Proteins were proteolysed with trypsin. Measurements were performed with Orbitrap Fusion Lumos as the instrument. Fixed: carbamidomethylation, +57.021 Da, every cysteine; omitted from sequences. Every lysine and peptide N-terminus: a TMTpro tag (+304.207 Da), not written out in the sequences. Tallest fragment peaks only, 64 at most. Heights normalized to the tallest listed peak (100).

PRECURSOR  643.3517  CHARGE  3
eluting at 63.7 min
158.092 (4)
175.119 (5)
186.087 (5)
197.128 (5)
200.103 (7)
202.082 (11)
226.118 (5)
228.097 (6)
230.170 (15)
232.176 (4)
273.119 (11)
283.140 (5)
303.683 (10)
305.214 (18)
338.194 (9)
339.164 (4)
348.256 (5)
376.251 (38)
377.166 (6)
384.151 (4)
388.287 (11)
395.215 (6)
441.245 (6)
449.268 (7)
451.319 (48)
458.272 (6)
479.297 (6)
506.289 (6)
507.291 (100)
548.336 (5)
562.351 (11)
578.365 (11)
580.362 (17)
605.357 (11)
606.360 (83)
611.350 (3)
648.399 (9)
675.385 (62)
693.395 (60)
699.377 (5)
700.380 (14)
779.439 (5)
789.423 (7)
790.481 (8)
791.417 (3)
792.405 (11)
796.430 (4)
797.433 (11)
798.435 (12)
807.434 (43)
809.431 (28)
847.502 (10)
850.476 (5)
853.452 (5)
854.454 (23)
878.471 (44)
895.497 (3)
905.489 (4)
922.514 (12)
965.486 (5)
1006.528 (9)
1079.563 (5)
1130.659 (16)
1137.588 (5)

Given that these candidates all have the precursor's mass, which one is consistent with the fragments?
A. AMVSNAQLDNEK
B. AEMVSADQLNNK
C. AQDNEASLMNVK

Candidate A, AMVSNAQLDNEK.

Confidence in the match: 99%
Marked peaks: 507.29 b2 | 606.36 b3 | 675.39 b4-H2O | 693.40 b4 | 451.32 y1 | 878.47 b6 | 807.43 b5 | 376.25 b1 | 809.43 y4 | 305.21 tag ion | 580.36 y2 | 922.51 y5 | 202.08 internal SN | 562.35 y2-H2O | 578.37 a3 | 792.41 y4-NH3 | 273.12 internal SNA | 1006.53 b7 | 789.42 b5-H2O | 200.10 internal AQ | 479.30 a2 | 779.44 a5 | 186.09 internal NA | 348.26 a1 | 850.48 a6 | 905.49 y5-NH3 | 158.09 internal NA-CO | 791.42 y4-H2O